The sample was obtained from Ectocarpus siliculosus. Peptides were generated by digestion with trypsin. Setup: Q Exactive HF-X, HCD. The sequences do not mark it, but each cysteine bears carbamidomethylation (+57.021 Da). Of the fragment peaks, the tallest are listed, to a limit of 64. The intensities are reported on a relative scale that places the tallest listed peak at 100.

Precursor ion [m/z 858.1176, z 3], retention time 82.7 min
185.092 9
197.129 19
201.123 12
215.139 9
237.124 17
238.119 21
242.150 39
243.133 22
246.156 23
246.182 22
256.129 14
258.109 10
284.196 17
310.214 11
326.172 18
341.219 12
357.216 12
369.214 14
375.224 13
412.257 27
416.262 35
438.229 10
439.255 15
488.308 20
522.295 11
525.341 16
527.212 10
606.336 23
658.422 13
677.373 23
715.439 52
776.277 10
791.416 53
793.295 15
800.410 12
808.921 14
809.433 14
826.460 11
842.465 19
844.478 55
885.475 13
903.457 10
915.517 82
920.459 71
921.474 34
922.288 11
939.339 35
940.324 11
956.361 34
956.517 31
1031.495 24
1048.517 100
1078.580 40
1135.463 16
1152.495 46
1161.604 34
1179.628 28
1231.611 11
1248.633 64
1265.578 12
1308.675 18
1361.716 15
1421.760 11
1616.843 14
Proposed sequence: AVLQITSDGAPSALSIQENAW(+3.99)GLAR (0.90)
Mods: oxidation to kynurenine on W21
Molecular formula: C111H182N32O38
Calculated mass: 2571.3293 Da
Intensity explained: 49%
Cleavages seen: 15 of 24
Protein's organism: Ectocarpus siliculosus
Order taken from the database: A1-L3, T6-G9, P11-A13, G22-L23, A24-R25
Marked peaks: 185.092 (int(PS)), 197.129 (int(IT-H2O)), 201.123 (int(LS)), 215.139 (int(IT)), 238.119 (int(APS-H2O)), 242.150 (int(LQ)), 246.156 (y2), 256.129 (int(APS)), 258.109 (int(QE)), 284.196 (b3), 341.219 (int(VLQ)), 369.214 (int(PSAL)), 412.257 (b4), 416.262 (y4), 525.341 (b5), 606.336 (y5), 677.373 (y6), 791.416 (y7), 800.410 (y15-NH3++), 808.921 (y15++), 885.475 (b9), 920.459 (y8), 1031.495 (y9-NH3), 1048.517 (y9), 1161.604 (y10), 1231.611 (y11-NH3), 1248.633 (y11), 1361.716 (y12), 1616.843 (y15)